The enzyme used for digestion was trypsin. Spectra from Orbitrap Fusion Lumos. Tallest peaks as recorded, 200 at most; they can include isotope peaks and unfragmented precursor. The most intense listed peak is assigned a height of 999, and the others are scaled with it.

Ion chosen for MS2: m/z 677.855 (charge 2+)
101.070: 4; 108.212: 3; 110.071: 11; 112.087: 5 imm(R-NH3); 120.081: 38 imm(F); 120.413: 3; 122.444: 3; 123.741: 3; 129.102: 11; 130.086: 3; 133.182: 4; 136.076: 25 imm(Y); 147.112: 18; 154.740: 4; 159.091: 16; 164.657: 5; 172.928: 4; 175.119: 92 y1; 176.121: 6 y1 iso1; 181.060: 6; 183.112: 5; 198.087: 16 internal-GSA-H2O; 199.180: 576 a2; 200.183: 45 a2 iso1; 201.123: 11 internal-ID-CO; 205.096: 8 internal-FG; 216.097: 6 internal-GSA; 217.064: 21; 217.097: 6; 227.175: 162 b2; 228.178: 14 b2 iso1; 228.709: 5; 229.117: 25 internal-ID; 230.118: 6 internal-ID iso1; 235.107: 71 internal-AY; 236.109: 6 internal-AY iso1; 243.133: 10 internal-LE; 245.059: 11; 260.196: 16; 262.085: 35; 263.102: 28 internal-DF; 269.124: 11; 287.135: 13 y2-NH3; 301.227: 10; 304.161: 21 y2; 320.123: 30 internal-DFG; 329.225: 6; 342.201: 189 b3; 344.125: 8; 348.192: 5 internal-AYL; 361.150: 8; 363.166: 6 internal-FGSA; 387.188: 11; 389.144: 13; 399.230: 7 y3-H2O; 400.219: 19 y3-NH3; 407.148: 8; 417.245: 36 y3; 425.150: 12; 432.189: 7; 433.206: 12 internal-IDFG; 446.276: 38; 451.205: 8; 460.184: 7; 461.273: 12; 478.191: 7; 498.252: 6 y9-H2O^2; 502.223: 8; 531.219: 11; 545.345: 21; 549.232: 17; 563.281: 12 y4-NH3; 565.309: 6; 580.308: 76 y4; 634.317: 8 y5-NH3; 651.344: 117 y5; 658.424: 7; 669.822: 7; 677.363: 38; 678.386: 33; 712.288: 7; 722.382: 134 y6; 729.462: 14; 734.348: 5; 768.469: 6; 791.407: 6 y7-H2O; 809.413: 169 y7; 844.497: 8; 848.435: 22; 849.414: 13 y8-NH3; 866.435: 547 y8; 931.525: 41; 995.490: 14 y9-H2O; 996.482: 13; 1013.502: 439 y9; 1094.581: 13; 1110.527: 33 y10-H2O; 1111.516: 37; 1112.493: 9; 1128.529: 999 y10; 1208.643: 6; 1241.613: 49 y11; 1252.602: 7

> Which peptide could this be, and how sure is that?
LIDFGSAAYLER, probability 99%

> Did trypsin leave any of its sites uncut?
Zero missed sites.

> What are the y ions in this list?
y1, y2, y3, y4, y5, y6, y7, y8, y9, y10 and y11.

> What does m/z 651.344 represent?
m/z 651.344 is assigned as y5, that is, the last 5 residues (AYLER), charge 1+.

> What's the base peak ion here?
At m/z 1128.529: y10, corresponding to the last 10 residues (DFGSAAYLER), charge 1+.